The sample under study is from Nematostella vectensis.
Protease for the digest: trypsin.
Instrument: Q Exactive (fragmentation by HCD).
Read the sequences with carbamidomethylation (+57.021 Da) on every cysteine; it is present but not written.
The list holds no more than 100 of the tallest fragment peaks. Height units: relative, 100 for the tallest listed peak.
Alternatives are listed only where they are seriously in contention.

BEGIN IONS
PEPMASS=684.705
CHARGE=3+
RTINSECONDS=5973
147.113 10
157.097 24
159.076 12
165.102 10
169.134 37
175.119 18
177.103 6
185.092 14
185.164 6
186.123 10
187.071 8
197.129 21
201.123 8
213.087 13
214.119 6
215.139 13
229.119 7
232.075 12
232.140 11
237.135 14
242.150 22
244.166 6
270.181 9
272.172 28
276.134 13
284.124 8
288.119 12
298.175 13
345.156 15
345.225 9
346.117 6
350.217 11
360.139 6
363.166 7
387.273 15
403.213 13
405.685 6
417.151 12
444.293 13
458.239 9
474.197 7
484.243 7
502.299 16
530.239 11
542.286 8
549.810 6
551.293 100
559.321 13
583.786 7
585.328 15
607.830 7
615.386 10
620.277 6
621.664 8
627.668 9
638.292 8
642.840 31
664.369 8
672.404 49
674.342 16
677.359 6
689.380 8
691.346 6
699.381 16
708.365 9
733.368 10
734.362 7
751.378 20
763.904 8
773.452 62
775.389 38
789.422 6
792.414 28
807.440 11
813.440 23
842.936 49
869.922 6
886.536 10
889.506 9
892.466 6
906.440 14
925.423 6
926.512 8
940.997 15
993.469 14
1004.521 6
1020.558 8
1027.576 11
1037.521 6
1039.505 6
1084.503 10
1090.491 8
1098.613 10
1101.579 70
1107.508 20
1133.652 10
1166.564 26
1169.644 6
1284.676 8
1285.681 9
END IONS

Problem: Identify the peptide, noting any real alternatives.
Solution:
* LQVEHTVTEEITGIDLVR [0.99]

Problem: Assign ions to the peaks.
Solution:
773.452: y7
672.404: y6
1166.564: b10
242.150: b2
175.119: y1
502.299: y4
387.273: y3
807.440: b7
886.536: y8
615.386: y5
708.365: b6
664.369: y12-NH3^2
583.786: b10^2
1037.521: b9
691.346: b6-NH3
789.422: b7-H2O
Another precursor seems to contribute: ACGGAIQTSVNSMTDDVLGR (3+, m/z 684.66): b2 232.075, y2 232.140, y3 345.225, b4 346.117, y4 444.293, b6 530.239, y5 559.321, y7 775.389, y8 906.440, y9 993.469, y10 1107.508